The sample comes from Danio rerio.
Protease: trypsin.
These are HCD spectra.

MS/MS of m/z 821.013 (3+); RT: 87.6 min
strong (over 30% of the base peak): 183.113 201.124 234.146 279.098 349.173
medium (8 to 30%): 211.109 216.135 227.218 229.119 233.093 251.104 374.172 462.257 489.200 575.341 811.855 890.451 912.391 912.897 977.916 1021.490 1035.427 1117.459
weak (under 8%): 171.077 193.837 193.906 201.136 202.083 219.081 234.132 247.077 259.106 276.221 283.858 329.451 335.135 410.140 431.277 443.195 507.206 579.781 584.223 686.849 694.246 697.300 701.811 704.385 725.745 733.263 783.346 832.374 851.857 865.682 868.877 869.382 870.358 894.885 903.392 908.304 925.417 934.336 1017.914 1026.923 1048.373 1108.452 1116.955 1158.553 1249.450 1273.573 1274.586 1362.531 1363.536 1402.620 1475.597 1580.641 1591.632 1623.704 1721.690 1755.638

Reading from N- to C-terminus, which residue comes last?
K (lysine).

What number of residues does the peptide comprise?
Peptide length = 21 residues.

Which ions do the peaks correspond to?
y2 +SK 234.146
y3 +D 349.173
y4 +I 462.257
y5 +L 575.341
y6 +E 704.385
y8 +AD 890.451
y9 +M 1021.490
y10 +H 1158.553
y10 2+ 579.781
y11 +D 1273.573
y12 +E 1402.620
y12 2+ 701.811
y13 2+ +Y 783.346
y14 2+ +G 811.855
y15 2+ +N 868.877
y16 2+ +S 912.391
y17 2+ +M 977.916
y18 2+ +D 1035.427
y19 2+ +Y 1116.955
b2 +EV 229.119
b4 +YD 507.206
y2-H2O 216.135
y16-H2O 2+ 903.392
y18-NH3 2+ 1026.923
y19-NH3 2+ 1108.452
b2-H2O 211.109
b3-H2O 374.172
b4-H2O 489.200
a2 201.124
SN internal 202.083
MS internal 219.081
DM internal 247.077
YD-CO internal 251.104
SNG internal 259.106
YD internal 279.098
NGY internal 335.135
YDM internal 410.140
y15 2+ M+1 869.382
y16 2+ M+1 912.897
y19 2+ M+1 1117.459
y11 M+1 1274.586

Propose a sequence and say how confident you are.
EVYDMSNGYEDHMADELIDSK
Confidence: firm
Lower-ranked matches: none found

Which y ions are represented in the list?
y2, y3, y4, y5, y6, y8, y9, y10, y11, y12, y13, y14, y15, y16, y17, y18 and y19.